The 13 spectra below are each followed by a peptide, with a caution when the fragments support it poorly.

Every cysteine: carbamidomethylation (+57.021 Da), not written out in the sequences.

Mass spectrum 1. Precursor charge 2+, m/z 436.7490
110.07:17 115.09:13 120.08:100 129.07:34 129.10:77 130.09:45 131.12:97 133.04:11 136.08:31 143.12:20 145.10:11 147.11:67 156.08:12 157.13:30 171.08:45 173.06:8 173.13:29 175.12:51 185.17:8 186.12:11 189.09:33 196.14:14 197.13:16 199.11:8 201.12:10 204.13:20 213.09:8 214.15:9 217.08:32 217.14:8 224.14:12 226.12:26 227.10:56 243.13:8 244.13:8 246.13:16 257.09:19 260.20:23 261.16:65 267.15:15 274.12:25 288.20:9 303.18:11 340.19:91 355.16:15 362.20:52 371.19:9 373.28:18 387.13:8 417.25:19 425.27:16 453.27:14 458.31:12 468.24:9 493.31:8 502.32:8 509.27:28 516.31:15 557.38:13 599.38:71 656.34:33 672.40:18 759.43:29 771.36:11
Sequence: LCPELIK - firm
Labelled peaks:
| m/z | ion |
|---|---|
| 129.10 | y_1-H2O |
| 599.38 | y_5 |
| 147.11 | y_1 |
| 130.09 | y_1-NH3 |
| 274.12 | b_2 |
| 260.20 | y_2 |
| 373.28 | y_3 |
| 246.13 | a_2 |
| 133.04 | Imm-C(cam) |
| 502.32 | y_4 |

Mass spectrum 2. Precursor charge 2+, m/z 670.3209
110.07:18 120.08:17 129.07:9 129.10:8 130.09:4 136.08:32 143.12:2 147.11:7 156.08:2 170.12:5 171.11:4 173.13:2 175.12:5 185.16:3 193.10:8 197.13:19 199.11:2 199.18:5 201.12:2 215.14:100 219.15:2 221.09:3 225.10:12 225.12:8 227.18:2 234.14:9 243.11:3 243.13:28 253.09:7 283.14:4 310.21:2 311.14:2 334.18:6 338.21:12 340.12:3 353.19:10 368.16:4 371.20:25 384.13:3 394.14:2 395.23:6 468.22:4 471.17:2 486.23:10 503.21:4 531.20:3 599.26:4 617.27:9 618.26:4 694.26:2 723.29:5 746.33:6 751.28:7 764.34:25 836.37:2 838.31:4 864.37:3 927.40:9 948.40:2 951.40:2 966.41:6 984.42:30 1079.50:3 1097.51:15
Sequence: EILGYFMDHSK - firm
Labelled peaks:
| m/z | ion |
|---|---|
| 215.14 | a_2 |
| 136.08 | Imm-Y |
| 984.42 | y_8 |
| 243.13 | b_2 |
| 371.20 | y_3 |
| 764.34 | y_6 |
| 110.07 | Imm-H |
| 120.08 | Imm-F |
| 1097.51 | y_9 |
| 225.10 | int(HS) |
| 338.21 | b_3-H2O |
| 486.23 | y_4 |
| 353.19 | y_3-H2O |
| 927.40 | y_7 |
| 617.27 | y_5 |
| 234.14 | y_2 |
| 129.10 | y_1-H2O |
| 225.12 | b_2-H2O |
| 193.10 | int(GY-CO) |
| 253.09 | int(DH) |
| 147.11 | y_1 |
| 966.41 | y_8-H2O |
| 395.23 | b_4-H2O |
| 334.18 | int(LGY) |
| 746.33 | y_6-H2O |
| 199.18 | int(IL-CO) |
| 283.14 | int(YF-CO) |
| 171.11 | int(LG) |
| 130.09 | y_1-NH3 |
| 468.22 | y_4-H2O |
| 599.26 | y_5-H2O |
| 368.16 | int(GYF) |
| 531.20 | int(FMDH) |
| 1079.50 | y_9-H2O |
| 384.13 | int(MDH) |
| 340.12 | int(DHS) |
| 221.09 | int(GY) |
| 471.17 | int(MDHS) |
| 143.12 | int(LG-CO) |
| 394.14 | int(FMD) |
| 227.18 | int(IL) |
| 311.14 | int(YF) |

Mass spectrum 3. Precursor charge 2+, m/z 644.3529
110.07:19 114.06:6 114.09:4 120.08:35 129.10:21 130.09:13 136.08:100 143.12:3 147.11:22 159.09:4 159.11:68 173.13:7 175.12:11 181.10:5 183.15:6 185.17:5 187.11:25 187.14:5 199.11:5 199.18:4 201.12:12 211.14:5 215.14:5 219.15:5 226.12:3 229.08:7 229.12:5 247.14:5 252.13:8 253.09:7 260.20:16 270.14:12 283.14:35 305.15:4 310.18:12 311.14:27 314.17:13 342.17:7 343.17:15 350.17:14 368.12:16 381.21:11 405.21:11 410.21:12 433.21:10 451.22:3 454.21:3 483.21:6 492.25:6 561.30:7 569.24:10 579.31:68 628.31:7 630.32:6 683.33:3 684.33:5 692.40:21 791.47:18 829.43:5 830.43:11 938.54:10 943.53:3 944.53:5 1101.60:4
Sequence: SVYFVIPTAYK - firm
Labelled peaks:
| m/z | ion |
|---|---|
| 136.08 | Imm-Y |
| 579.31 | y_5 |
| 159.11 | a_2 |
| 283.14 | int(YF-CO) |
| 120.08 | Imm-F |
| 311.14 | int(YF) |
| 187.11 | b_2 |
| 147.11 | y_1 |
| 129.10 | y_1-H2O |
| 692.40 | y_6 |
| 791.47 | y_7 |
| 350.17 | b_3 |
| 130.09 | y_1-NH3 |
| 270.14 | int(PTA) |
| 310.18 | y_2 |
| 410.21 | int(VYF) |
| 381.21 | y_3 |
| 938.54 | y_8 |
| 433.21 | int(PTAY) |
| 252.13 | int(PTA-H2O) |
| 561.30 | y_5-H2O |
| 183.15 | int(IP-CO) |
| 199.11 | int(PT) |
| 247.14 | int(FV) |
| 181.10 | int(PT-H2O) |
| 211.14 | int(IP) |
| 219.15 | int(FV-CO) |
| 1101.60 | y_9 |

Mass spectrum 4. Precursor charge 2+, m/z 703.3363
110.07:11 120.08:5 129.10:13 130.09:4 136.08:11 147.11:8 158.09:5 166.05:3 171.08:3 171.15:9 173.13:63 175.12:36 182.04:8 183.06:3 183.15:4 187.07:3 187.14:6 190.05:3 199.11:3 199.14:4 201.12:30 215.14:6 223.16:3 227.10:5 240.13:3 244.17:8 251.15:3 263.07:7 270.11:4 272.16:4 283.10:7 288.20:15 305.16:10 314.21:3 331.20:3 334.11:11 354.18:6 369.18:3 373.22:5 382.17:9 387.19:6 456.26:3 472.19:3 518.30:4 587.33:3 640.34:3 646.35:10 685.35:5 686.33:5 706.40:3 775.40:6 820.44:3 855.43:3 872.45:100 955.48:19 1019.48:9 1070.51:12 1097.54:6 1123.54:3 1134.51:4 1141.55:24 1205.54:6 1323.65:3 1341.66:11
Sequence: SIADM(ox)PEQTELR - firm
Labelled peaks:
| m/z | ion |
|---|---|
| 872.45 | y_7 |
| 173.13 | a_2 |
| 175.12 | y_1 |
| 201.12 | b_2 |
| 1141.55 | y_10-CH4SO |
| 955.48 | y_8-CH4SO |
| 288.20 | y_2 |
| 1070.51 | y_9-CH4SO |
| 334.11 | int(ADM(ox)) |
| 646.35 | y_5 |
| 1019.48 | y_8 |
| 244.17 | a_3 |
| 263.07 | int(DM(ox)) |
| 387.19 | b_4 |
| 775.40 | y_6 |
| 1205.54 | y_10 |
| 227.10 | int(PE) |
| 158.09 | y_1-NH3 |
| 1134.51 | y_9 |
| 518.30 | y_4 |
| 272.16 | b_3 |
| 855.43 | y_7-NH3 |
| 199.11 | int(PE-CO) |
| 369.18 | b_4-H2O |
| 187.07 | int(AD) |

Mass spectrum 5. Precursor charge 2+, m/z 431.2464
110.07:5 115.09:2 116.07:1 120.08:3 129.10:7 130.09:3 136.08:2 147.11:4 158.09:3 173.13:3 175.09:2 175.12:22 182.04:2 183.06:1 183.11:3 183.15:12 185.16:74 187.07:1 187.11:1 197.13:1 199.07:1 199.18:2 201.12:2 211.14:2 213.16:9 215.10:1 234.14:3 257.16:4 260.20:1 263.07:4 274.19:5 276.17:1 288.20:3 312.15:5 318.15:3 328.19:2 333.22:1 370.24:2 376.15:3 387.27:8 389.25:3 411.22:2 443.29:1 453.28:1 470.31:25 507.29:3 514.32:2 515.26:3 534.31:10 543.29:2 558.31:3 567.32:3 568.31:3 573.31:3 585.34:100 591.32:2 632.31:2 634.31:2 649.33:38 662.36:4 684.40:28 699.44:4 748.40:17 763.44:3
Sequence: LVDM(ox)LVR - fair or IVDM(ox)LVR - speculative
The sequence fits with Ile and with Leu.
Labelled peaks (first sequence):
| m/z | ion |
|---|---|
| 585.34 | y_5-CH4SO |
| 185.16 | a_2 |
| 649.33 | y_5 |
| 684.40 | y_6-CH4SO |
| 470.31 | y_4-CH4SO |
| 175.12 | y_1 |
| 748.40 | y_6 |
| 534.31 | y_4 |
| 213.16 | b_2 |
| 387.27 | y_3 |
| 274.19 | y_2 |
| 257.16 | y_2-NH3 |
| 263.07 | int(DM(ox)) |
| 158.09 | y_1-NH3 |
| 376.15 | int(DM(ox)L) |
| 328.19 | b_3 |
| 411.22 | b_4-CH4SO |
| 370.24 | y_3-NH3 |
| 632.31 | y_5-NH3 |
| 215.10 | int(VD) |
| 187.11 | int(VD-CO) |

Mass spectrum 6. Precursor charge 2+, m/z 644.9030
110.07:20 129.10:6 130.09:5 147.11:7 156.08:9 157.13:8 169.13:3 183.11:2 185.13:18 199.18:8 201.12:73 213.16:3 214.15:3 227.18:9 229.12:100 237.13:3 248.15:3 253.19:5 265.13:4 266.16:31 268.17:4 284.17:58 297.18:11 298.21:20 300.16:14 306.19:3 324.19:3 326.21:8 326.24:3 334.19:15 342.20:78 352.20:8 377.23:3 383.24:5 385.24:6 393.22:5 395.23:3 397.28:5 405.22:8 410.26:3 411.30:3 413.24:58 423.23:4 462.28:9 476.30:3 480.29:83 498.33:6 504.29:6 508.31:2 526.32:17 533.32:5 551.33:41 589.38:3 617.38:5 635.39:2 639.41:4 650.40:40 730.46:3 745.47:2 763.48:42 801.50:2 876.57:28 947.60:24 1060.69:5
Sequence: DLLALLVAPVHK - firm
Labelled peaks:
| m/z | ion |
|---|---|
| 229.12 | b_2 |
| 480.29 | y_4 |
| 342.20 | b_3 |
| 201.12 | a_2 |
| 413.24 | b_4 |
| 284.17 | y_2 |
| 763.48 | y_7 |
| 551.33 | y_5 |
| 650.40 | y_6 |
| 266.16 | y_2-H2O |
| 876.57 | y_8 |
| 947.60 | y_9 |
| 298.21 | int(LLA) |
| 110.07 | Imm-H |
| 185.13 | int(LA) |
| 526.32 | b_5 |
| 334.19 | int(PVH) |
| 227.18 | int(LL) |
| 462.28 | y_4-H2O |
| 405.22 | int(APVH) |
| 157.13 | int(LA-CO) |
| 199.18 | int(LL-CO) |
| 147.11 | y_1 |
| 498.33 | a_5 |
| 385.24 | a_4 |
| 129.10 | y_1-H2O |
| 397.28 | int(ALLV) |
| 383.24 | y_3 |
| 1060.69 | y_10 |
| 130.09 | y_1-NH3 |
| 639.41 | b_6 |
| 268.17 | int(VAP) |
| 324.19 | b_3-H2O |
| 411.30 | int(LLAL) |
| 395.23 | b_4-H2O |
| 237.13 | int(VH) |
| 326.24 | int(LLV) |
| 213.16 | int(LV) |
| 508.31 | b_5-H2O |

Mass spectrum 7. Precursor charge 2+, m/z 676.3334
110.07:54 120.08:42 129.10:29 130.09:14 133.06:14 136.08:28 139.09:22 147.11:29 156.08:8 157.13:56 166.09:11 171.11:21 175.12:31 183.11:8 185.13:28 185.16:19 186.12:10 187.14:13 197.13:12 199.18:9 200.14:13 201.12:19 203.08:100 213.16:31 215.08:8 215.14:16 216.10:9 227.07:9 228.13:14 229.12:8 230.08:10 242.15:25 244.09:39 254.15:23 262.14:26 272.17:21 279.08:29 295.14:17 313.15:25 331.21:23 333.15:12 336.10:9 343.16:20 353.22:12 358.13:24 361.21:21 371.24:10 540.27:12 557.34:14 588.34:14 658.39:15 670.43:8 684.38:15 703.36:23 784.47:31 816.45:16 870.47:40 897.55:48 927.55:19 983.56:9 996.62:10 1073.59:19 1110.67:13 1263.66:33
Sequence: M(ox)MGSLIDNIVDK - tentative or MM(ox)GSLIDNIVDK - speculative
Localization is not certain.
Labelled peaks (first sequence):
| m/z | ion |
|---|---|
| 147.11 | y_1 |
| 129.10 | y_1-H2O |
| 279.08 | b_2 |
| 262.14 | y_2 |
| 703.36 | y_6 |
| 361.21 | y_3 |
| 1073.59 | y_10 |
| 816.45 | y_7 |
| 588.34 | y_5 |
| 130.09 | y_1-NH3 |
| 336.10 | b_3 |
| 215.08 | b_2-CH4SO |

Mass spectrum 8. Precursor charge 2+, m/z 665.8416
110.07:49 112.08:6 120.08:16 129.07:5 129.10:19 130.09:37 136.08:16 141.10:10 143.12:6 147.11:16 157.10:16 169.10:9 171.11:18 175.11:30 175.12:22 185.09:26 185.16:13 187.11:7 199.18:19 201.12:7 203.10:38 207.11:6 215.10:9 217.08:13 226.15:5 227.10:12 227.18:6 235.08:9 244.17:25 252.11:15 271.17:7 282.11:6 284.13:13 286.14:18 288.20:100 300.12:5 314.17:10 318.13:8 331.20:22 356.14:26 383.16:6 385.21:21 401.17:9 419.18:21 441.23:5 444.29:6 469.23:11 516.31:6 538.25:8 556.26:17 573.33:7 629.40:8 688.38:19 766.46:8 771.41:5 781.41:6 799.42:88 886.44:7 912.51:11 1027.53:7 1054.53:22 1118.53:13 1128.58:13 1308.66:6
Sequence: TTTDIPEELSPK - firm
Labelled peaks:
| m/z | ion |
|---|---|
| 799.42 | y_7 |
| 203.10 | b_2 |
| 130.09 | y_1-NH3 |
| 175.11 | a_2 |
| 356.14 | int(PEE) |
| 185.09 | b_2-H2O |
| 244.17 | y_2 |
| 331.20 | y_3 |
| 419.18 | b_4 |
| 129.10 | y_1-H2O |
| 286.14 | b_3-H2O |
| 556.26 | int(PEELS) |
| 147.11 | y_1 |
| 1128.58 | y_10 |
| 912.51 | y_8 |
| 469.23 | int(IPEE) |
| 314.17 | y_3-NH3 |
| 401.17 | b_4-H2O |
| 318.13 | int(TTD) |
| 1027.53 | y_9 |
| 573.33 | y_5 |
| 781.41 | y_7-H2O |
| 444.29 | y_4 |
| 226.15 | y_2-H2O |
| 300.12 | int(TTD-H2O) |

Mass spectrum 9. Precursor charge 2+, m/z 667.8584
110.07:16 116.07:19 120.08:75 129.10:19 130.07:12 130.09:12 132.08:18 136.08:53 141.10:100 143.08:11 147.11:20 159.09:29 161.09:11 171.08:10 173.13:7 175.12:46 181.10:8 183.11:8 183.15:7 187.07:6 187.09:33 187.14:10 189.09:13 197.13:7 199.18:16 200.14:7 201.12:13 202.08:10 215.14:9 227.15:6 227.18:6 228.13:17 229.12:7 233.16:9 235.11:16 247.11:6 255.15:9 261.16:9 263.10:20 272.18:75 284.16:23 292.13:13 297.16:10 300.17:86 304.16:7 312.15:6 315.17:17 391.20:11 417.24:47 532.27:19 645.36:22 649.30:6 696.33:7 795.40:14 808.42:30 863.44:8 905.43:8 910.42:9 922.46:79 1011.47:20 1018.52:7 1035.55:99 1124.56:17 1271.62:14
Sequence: LWINYIDIER - firm
Labelled peaks:
| m/z | ion |
|---|---|
| 1035.55 | y_8 |
| 300.17 | b_2 |
| 922.46 | y_7 |
| 272.18 | a_2 |
| 136.08 | Imm-Y |
| 417.24 | y_3 |
| 175.12 | y_1 |
| 808.42 | y_6 |
| 159.09 | Imm-W |
| 645.36 | y_5 |
| 532.27 | y_4 |
| 228.13 | int(IN) |
| 201.12 | int(ID-CO) |
| 391.20 | int(INY) |
| 905.43 | y_7-NH3 |
| 304.16 | y_2 |
| 229.12 | int(ID) |
| 1018.52 | y_8-NH3 |
| 200.14 | int(IN-CO) |

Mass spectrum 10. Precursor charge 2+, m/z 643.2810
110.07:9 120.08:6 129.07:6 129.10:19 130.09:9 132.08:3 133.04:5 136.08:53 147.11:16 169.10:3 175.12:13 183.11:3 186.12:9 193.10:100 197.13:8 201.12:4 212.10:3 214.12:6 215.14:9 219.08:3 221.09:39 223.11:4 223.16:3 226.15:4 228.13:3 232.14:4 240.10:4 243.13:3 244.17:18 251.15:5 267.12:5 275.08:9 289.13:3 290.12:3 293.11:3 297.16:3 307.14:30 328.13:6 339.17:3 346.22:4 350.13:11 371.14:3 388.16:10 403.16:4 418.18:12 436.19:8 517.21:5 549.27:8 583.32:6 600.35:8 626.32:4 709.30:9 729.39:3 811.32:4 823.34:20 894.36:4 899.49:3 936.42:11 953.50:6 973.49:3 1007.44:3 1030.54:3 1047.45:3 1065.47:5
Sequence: GYEINCLECK - firm
Labelled peaks:
| m/z | ion |
|---|---|
| 193.10 | a_2 |
| 136.08 | Imm-Y |
| 221.09 | b_2 |
| 307.14 | y_2 |
| 823.34 | y_6 |
| 129.10 | y_1-H2O |
| 147.11 | y_1 |
| 418.18 | y_3-H2O |
| 936.42 | y_7 |
| 350.13 | b_3 |
| 388.16 | int(INC) |
| 709.30 | y_5 |
| 275.08 | int(NC) |
| 215.14 | int(EI-CO) |
| 130.09 | y_1-NH3 |
| 436.19 | y_3 |
| 549.27 | y_4 |
| 1065.47 | y_8 |
| 517.21 | int(EINC) |
| 133.04 | Imm-C(cam) |
| 403.16 | int(CLE) |
| 290.12 | y_2-NH3 |
| 289.13 | y_2-H2O |
| 293.11 | int(YE) |
| 243.13 | int(EI) |
| 1047.45 | y_8-H2O |
| 228.13 | int(IN) |

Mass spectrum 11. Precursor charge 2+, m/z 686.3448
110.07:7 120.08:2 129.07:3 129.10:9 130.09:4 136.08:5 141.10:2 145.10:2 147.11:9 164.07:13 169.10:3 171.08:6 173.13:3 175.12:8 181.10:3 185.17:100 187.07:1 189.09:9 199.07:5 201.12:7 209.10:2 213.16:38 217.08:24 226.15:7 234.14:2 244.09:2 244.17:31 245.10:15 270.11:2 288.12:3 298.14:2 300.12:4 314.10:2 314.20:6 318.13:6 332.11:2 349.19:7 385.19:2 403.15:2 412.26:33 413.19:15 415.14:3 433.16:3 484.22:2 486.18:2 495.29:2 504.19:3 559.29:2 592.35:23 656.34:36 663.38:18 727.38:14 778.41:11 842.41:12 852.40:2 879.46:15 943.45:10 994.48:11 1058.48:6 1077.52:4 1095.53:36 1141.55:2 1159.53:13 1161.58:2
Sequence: LVTDTDAPM(ox)PAPK - firm
Labelled peaks:
| m/z | ion |
|---|---|
| 185.17 | a_2 |
| 213.16 | b_2 |
| 1095.53 | y_11-CH4SO |
| 656.34 | y_6 |
| 412.26 | y_4 |
| 244.17 | y_2 |
| 217.08 | int(TD) |
| 592.35 | y_6-CH4SO |
| 663.38 | y_7-CH4SO |
| 413.19 | y_8-NH3^2+ |
| 245.10 | int(PM(ox)) |
| 879.46 | y_9-CH4SO |
| 727.38 | y_7 |
| 1159.53 | y_11 |
| 842.41 | y_8 |
| 994.48 | y_10-CH4SO |
| 778.41 | y_8-CH4SO |
| 943.45 | y_9 |
| 129.10 | y_1-H2O |
| 189.09 | int(TD-CO) |
| 147.11 | y_1 |
| 226.15 | y_2-H2O |
| 201.12 | int(VT) |
| 314.20 | b_3 |
| 318.13 | int(TDT) |
| 1058.48 | y_10 |
| 199.07 | int(TD-H2O) |
| 130.09 | y_1-NH3 |
| 300.12 | int(TDT-H2O) |
| 433.16 | int(TDTD) |
| 169.10 | int(AP) |
| 288.12 | int(TDA) |
| 173.13 | int(VT-CO) |
| 270.11 | int(TDA-H2O) |
| 559.29 | y_5 |
| 495.29 | y_5-CH4SO |
| 332.11 | int(DTD) |
| 314.10 | int(DTD-H2O) |
| 403.15 | int(DTDA) |
| 141.10 | int(AP-CO) |
| 1161.58 | b_12-CH4SO |
| 187.07 | int(DA) |

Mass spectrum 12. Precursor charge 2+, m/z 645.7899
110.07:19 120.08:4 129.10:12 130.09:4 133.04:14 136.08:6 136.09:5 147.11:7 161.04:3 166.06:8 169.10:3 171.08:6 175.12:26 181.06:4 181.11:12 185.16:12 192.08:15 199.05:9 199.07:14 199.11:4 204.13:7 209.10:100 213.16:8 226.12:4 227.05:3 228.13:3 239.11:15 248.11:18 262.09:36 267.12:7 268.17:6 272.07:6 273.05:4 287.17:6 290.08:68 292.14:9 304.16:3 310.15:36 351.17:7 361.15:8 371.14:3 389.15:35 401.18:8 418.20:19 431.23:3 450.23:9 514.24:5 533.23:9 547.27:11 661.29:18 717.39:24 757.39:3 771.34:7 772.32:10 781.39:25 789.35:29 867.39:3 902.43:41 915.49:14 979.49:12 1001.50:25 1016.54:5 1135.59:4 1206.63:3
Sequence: CEVLQQDNER - firm
Labelled peaks:
| m/z | ion |
|---|---|
| 290.08 | b_2 |
| 902.43 | y_7 |
| 262.09 | a_2 |
| 389.15 | b_3 |
| 789.35 | y_6 |
| 175.12 | y_1 |
| 1001.50 | y_8 |
| 418.20 | y_3 |
| 661.29 | y_5 |
| 133.04 | a_1 |
| 185.16 | int(VL-CO) |
| 772.32 | y_6-NH3 |
| 533.23 | y_4 |
| 361.15 | a_3 |
| 213.16 | int(VL) |
| 401.18 | y_3-NH3 |
| 771.34 | y_6-H2O |
| 272.07 | b_2-H2O |
| 304.16 | y_2 |
| 371.14 | b_3-H2O |

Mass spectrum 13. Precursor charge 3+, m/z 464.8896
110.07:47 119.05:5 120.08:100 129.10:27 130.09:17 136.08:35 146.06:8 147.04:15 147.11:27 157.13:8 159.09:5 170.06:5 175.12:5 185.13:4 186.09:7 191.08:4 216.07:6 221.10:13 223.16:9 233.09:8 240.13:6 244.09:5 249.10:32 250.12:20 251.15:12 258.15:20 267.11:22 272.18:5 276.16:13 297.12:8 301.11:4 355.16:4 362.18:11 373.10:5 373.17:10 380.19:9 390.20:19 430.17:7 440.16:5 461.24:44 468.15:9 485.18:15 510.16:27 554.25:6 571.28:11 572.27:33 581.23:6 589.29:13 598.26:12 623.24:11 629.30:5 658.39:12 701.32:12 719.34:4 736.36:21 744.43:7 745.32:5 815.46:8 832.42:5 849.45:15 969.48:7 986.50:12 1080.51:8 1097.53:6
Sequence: NYEHLFQANEK - firm
Labelled peaks:
| m/z | ion |
|---|---|
| 120.08 | Imm-F |
| 110.07 | Imm-H |
| 461.24 | y_4 |
| 136.08 | Imm-Y |
| 572.27 | y_5-NH3 |
| 249.10 | int(EH-H2O) |
| 147.11 | y_1 |
| 129.10 | y_1-H2O |
| 267.11 | int(EH) |
| 736.36 | y_6 |
| 258.15 | y_2-H2O |
| 250.12 | a_2 |
| 390.20 | y_3 |
| 130.09 | y_1-NH3 |
| 849.45 | y_7 |
| 589.29 | y_5 |
| 276.16 | y_2 |
| 251.15 | int(HL) |
| 986.50 | y_8 |
| 362.18 | int(EHL-H2O) |
| 571.28 | y_5-H2O |
| 373.17 | y_3-NH3 |
| 223.16 | int(HL-CO) |
| 380.19 | int(EHL) |
| 430.17 | int(YEH) |
| 186.09 | int(AN) |
| 969.48 | y_8-NH3 |
| 1097.53 | y_9-H2O |
| 244.09 | int(NE) |
| 832.42 | y_7-NH3 |
| 719.34 | y_6-NH3 |

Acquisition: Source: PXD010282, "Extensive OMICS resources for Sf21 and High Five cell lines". Species in the dataset: Spodoptera frugiperda and Trichoplusia ni. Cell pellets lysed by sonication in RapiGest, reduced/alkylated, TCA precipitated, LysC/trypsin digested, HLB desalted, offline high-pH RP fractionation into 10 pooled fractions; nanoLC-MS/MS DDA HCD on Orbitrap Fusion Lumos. The peptides result from digestion with trypsin. Processing: isotope clusters collapsed and converted to charge 1; other peaks left as measured.